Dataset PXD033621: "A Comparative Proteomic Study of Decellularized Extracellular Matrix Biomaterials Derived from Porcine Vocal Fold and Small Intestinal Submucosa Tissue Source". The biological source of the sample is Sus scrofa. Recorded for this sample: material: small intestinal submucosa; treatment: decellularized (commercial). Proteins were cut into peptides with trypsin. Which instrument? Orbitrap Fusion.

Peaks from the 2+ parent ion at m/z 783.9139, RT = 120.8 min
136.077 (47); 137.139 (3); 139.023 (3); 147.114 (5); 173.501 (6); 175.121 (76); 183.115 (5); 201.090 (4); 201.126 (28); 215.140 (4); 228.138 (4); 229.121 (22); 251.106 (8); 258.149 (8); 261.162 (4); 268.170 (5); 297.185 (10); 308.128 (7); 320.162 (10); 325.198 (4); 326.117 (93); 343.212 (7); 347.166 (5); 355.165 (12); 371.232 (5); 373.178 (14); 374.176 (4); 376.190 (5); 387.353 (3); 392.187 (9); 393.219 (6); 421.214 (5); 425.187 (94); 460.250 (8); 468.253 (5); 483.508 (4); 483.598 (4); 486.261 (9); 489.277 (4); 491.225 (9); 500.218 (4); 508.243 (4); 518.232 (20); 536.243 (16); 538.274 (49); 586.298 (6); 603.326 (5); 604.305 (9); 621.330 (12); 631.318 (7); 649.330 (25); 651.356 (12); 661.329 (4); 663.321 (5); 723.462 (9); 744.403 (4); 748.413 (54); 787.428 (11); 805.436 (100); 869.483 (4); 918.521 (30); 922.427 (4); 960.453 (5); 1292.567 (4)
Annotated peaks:
175.121 → y1
326.117 → y2
425.187 → y3
538.274 → y4
651.356 → y5
748.413 → y6
805.436 → y7
918.521 → y8
229.121 → b2
392.187 → b3
536.243 → b5
649.330 → b6
374.176 → b3-H2O
518.232 → b5-H2O
631.318 → b6-H2O
744.403 → b7-H2O
201.126 → a2
508.243 → a5
621.330 → a6
251.106 → int. YS
258.149 → int. SGL
268.170 → int. IGP
308.128 → int. YSG
371.232 → int. SGLI
421.214 → int. LYSG
136.077 → Y immonium
Peptide matches:
1. DLYSGLIGPLIVC(+47.98)R	fairly confident, 90%
Molecular formula: C69H115N17O22S
Monoisotopic mass: 1565.8123 Da
Error: +0.6 ppm
Intensity explained: 77%
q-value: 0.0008
Precursor neutral mass: 1565.813 Da